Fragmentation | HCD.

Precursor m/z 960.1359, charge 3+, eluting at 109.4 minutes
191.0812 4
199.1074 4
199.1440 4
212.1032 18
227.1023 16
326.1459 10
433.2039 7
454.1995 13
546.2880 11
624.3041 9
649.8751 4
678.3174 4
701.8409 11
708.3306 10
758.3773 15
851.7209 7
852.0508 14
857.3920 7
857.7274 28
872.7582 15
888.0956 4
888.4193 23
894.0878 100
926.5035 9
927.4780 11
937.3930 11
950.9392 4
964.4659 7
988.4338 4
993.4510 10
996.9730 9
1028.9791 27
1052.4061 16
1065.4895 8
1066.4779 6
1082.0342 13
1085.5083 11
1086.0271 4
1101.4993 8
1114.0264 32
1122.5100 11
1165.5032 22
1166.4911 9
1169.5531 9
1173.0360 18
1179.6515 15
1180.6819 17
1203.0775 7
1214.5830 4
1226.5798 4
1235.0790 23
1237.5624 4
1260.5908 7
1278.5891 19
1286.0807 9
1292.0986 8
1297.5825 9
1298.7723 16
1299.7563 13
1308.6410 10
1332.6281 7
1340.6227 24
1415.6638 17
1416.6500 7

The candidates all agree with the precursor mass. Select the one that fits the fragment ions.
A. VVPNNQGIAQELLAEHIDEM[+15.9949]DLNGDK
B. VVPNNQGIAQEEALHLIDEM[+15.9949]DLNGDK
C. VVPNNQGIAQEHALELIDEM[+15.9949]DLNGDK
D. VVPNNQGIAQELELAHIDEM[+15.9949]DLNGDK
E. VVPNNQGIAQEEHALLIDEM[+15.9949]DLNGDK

VVPNNQGIAQEEALHLIDEM[+15.9949]DLNGDK, option B.

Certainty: 99%
Peak labels: y24+++ (894.0878); y20++ (1114.0264); y18++ (1028.9791); y24++ (1340.6227); y22++ (1235.0790); y10 (1165.5032); y11 (1278.5891); y12 (1415.6638); y9 (1052.4061); y20-CH4SO++ (1082.0342); y5 (546.2880); y19++ (1085.5083); y8 (937.3930); y12++ (708.3306); int PNN (326.1459); y17++ (993.4510); y21-NH3++ (1169.5531); y18-CH4SO++ (996.9730); y23++ (1292.0986); y10-CH4SO (1101.4993); y4 (433.2039); y22-CH4SO++ (1203.0775); y11-H2O (1260.5908); b2 (199.1440); y22-NH3++ (1226.5798); b22-H2O++ (1214.5830)